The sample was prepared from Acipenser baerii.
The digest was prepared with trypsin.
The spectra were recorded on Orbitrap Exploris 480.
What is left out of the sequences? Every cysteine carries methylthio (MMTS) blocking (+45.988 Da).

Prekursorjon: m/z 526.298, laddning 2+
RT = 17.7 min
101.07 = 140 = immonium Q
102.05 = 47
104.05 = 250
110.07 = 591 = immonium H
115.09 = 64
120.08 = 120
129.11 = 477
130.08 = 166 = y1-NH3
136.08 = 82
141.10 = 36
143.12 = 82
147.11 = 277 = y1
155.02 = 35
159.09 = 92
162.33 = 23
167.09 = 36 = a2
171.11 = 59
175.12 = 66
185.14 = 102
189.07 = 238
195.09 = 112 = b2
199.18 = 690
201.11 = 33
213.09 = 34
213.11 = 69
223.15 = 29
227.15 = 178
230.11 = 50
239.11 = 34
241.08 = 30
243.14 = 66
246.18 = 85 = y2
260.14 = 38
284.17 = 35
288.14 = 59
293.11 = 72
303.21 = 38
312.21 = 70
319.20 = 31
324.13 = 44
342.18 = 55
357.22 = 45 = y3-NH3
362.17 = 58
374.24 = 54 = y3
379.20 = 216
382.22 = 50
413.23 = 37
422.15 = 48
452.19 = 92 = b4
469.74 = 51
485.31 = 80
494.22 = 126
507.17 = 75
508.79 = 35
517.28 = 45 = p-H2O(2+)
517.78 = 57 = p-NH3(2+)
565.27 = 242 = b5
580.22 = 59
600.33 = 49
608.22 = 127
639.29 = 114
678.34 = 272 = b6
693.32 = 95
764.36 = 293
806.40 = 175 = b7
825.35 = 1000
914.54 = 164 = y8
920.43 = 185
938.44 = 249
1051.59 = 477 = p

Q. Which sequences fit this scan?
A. HGQELLQVK (99%)

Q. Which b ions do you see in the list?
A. b2, b4, b5, b6 and b7.

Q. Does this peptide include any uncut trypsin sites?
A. None.

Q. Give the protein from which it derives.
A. UBX domain-containing protein 1 (ubxn1, A0AAD8FQD1, Acipenser oxyrinchus), residues 192 to 200.